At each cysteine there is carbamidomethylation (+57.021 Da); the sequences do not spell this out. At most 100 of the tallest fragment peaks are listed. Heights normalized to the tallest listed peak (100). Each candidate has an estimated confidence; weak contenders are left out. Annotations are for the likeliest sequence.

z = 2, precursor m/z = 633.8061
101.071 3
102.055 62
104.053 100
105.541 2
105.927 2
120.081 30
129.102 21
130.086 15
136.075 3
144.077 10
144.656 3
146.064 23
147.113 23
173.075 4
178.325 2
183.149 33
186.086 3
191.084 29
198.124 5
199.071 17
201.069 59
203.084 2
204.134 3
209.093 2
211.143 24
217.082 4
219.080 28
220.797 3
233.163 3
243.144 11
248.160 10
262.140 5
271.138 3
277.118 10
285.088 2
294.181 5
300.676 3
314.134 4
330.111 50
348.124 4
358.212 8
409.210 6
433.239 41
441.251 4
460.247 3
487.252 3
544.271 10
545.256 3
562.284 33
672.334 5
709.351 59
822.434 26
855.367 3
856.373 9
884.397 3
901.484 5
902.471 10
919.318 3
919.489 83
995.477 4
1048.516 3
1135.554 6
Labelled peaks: 147.113 = y1, 248.160 = y2, 433.239 = y4, 562.284 = y5, 709.351 = y6, 822.434 = y7, 919.489 = y8, 460.247 = y8++, 1048.516 = y9, 1135.554 = y10, 219.080 = b2, 348.124 = b3, 129.102 = y1-H2O, 130.086 = y1-NH3, 358.212 = y3-H2O, 544.271 = y5-H2O, 545.256 = y5-NH3, 901.484 = y8-H2O, 902.471 = y8-NH3, 201.069 = b2-H2O, 330.111 = b3-H2O, 191.084 = a2, 183.149 = internal PL-CO, 186.086 = internal GQ, 199.071 = internal SE-H2O, 211.143 = internal PL, 217.082 = internal SE, 277.118 = internal FE, 314.134 = internal SEP, 487.252 = internal EPLF, 672.334 = internal PLFEGQ, 101.071 = immonium Q, 102.055 = immonium E, 104.053 = immonium M, 120.081 = immonium F
Best hit: MSEPLFEGQTK, probability 99%
Molecular formula: C55H87N13O19S
Theoretical neutral mass: 1265.5962 Da
Matched intensity: 86%
Bonds covered: 9 of 10
Source protein: DNA gyrase subunit B (gyrB, P55992)

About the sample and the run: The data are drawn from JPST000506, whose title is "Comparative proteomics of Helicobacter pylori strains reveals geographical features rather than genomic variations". Recorded for this sample: organism: Helicobacter pylori. Digested with trypsin.